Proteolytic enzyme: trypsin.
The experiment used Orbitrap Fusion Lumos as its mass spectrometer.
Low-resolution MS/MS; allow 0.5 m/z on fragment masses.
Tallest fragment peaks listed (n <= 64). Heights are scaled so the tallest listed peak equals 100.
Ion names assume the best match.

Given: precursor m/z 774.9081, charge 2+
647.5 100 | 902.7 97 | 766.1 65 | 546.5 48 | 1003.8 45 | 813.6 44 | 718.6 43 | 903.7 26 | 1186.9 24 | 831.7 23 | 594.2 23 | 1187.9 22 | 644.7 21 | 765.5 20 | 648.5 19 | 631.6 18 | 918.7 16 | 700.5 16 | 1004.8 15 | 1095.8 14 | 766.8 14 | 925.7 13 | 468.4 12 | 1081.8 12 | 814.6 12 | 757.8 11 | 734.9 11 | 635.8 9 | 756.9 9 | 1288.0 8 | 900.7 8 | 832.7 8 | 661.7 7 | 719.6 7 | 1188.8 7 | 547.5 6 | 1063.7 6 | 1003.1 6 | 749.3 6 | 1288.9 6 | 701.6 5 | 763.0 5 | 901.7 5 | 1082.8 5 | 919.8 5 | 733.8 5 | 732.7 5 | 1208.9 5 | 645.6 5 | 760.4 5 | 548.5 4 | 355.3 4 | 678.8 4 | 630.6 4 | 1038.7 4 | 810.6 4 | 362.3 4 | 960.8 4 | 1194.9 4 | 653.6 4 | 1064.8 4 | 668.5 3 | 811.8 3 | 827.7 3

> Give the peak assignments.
[(546.5, "y5"), (647.5, "y6 +T"), (918.7, "y9 +SLA"), (1081.8, "y10 +Y"), (1194.9, "y11 +L"), (355.3, "b3 +(ac)-AIQ"), (468.4, "b4 +L"), (631.6, "b5 +Y"), (902.7, "b8 +SLA"), (1003.8, "b9 +T"), (630.6, "y6-NH3"), (900.7, "y9-H2O"), (1063.7, "y10-H2O"), (1186.9, "a11"), (700.5, "b6-H2O or y7-H2O"), (718.6, "y7 or b6"), (813.6, "b7-H2O or y8-H2O"), (831.7, "b7 or y8"), (766.1, "precursor-H2O++"), (547.5, "y5 13C"), (648.5, "y6 13C"), (903.7, "b8 13C"), (919.8, "y9 13C"), (1004.8, "b9 13C"), (1064.8, "y10-H2O 13C")]

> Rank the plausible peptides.
(ac)-AIQLYSLATPNGMK (prob. 99%)

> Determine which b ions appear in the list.
b3, b4, b5, b8 and b9.

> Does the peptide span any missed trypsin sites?
None present.

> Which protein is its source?
Glutathione S-transferase (SELMODRAFT_271388, D8S813), residues 2 to 15 (not unique: other genes encoding it, 1).